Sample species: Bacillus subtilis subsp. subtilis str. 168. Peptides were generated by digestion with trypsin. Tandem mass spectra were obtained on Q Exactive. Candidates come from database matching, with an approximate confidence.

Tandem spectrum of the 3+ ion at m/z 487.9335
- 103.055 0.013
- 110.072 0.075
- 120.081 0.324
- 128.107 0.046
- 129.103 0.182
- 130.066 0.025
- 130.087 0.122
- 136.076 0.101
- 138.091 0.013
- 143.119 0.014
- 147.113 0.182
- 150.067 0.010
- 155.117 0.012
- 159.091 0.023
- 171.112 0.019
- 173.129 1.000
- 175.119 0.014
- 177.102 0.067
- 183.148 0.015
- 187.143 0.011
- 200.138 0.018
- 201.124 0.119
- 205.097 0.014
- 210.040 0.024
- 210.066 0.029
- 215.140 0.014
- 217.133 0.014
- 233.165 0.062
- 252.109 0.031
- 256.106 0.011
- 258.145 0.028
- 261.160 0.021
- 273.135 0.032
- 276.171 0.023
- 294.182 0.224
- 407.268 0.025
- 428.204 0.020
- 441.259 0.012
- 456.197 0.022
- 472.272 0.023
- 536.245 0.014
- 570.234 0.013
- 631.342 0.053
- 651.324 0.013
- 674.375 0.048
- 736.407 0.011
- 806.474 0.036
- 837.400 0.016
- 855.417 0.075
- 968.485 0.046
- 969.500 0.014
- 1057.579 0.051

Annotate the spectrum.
{"147.113": "y1", "294.182": "y2", "407.268": "y3", "806.474": "y7", "472.272": "y8(2+)", "1057.579": "y10", "631.342": "y12(2+)", "201.124": "b2", "258.145": "b3", "129.103": "y1-H2O", "130.087": "y1-NH3", "276.171": "y2-H2O", "173.129": "a2", "143.119": "int LG-CO", "171.112": "int LG", "177.102": "int GF-CO", "187.143": "int TL-CO", "205.097": "int GF", "215.140": "int TL", "233.165": "int IF-CO", "252.109": "int HN", "261.160": "int IF", "110.072": "immonium H", "120.081": "immonium F"}

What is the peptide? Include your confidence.
- SLGFGGHNATLIFK 99%

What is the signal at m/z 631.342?
The peak at m/z 631.342 is the ion y12(2+), which here means the last 12 residues (GFGGHNATLIFK), charge 2+.

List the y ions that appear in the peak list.
y1, y2, y3, y7, y8, y10 and y12.

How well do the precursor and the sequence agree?
That is an error of +0.7 ppm, since the calculated m/z is 487.9331.